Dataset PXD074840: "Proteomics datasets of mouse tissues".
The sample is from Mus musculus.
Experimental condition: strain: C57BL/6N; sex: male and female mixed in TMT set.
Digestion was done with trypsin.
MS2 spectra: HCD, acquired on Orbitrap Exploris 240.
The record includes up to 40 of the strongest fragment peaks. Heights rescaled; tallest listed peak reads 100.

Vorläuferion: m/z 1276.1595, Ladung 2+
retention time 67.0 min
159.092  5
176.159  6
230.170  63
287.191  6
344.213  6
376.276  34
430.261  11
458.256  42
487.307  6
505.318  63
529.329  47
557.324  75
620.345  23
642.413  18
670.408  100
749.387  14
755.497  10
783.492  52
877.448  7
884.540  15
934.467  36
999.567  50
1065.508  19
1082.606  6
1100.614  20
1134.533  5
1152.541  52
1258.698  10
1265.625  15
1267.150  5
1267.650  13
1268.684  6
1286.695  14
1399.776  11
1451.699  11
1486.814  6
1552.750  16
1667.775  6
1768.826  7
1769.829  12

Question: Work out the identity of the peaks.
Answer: {"y1": 376.28, "y2": 505.32, "y3": 620.35, "y4": 749.39, "y5": 877.45, "y6": 934.47, "y7": 1065.51, "y8": 1152.54, "y9": 1265.63, "y10": 1451.70, "y11": 1552.75, "y12": 1667.78, "y13": 1768.83, "b1": 287.19, "b2": 344.21, "b3": 458.26, "b4": 557.32, "b5": 670.41, "b6": 783.49, "b7": 884.54, "b8": 999.57, "b9": 1100.61, "b10": 1286.70, "b11": 1399.78, "b12": 1486.81, "y2-H2O": 487.31, "y8-H2O": 1134.53, "b9-H2O": 1082.61, "b10-H2O": 1268.68, "a3": 430.26, "a4": 529.33, "a5": 642.41, "a6": 755.50, "a10": 1258.70, "precursor-H2O++": 1267.15, "precursor-NH3++": 1267.65, "Imm-W": 159.09, "intact tag": 230.17, "y13 isotope": 1769.83}

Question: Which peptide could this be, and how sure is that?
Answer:
#1 (+229.16)-GGNVLITDTWISMGQEDEK(+229.16) (0.99)

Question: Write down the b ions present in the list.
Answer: b1, b2, b3, b4, b5, b6, b7, b8, b9, b10, b11 and b12.

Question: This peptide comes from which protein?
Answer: Ornithine transcarbamylase, mitochondrial (Otc, P11725), residues 256 to 274.

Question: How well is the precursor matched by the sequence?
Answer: The error is +0.1 ppm relative to the theoretical m/z of 1276.1594.